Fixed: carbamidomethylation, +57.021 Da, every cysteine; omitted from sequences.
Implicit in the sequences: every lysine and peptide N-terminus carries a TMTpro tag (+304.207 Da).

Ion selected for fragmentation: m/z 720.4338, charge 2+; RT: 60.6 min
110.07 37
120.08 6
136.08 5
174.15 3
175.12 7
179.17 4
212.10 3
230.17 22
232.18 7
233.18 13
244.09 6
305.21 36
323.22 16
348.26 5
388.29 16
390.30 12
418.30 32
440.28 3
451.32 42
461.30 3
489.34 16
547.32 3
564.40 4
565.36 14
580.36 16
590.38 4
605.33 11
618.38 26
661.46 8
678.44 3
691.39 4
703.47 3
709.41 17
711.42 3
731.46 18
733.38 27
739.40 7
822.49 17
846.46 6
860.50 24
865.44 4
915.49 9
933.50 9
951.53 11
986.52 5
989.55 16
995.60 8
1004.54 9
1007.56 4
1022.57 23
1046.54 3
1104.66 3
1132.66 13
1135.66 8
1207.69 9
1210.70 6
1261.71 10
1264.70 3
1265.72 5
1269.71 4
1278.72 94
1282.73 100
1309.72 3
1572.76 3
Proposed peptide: LAELEEK - 35%; alternatively LAEIEEK - 30%; alternatively IAELEEK - 30%
The sequence fits with Ile and with Leu.
Marked peaks (top candidate):
m/z 305.21: tag ion
m/z 390.30: a1
m/z 418.30: b1
m/z 451.32: y1
m/z 489.34: b2
m/z 580.36: y2
m/z 590.38: a3
m/z 618.38: b3
m/z 691.39: y3-H2O
m/z 703.47: a4
m/z 709.41: y3
m/z 711.42: p-H2O²⁺
m/z 731.46: b4
m/z 822.49: y4
m/z 860.50: b5
m/z 951.53: y5
m/z 989.55: b6
m/z 1022.57: y6

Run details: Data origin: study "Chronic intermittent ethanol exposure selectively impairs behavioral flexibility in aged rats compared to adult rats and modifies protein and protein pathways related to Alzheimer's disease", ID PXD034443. This sample is of Rattus norvegicus origin. The sample: material: hippocampus; time: aged (70 weeks old at start); tmt mix: ethanol gavage and water gavage rats; fraction: 22. Enzyme used for proteolysis: trypsin. Recorded on Q Exactive HF.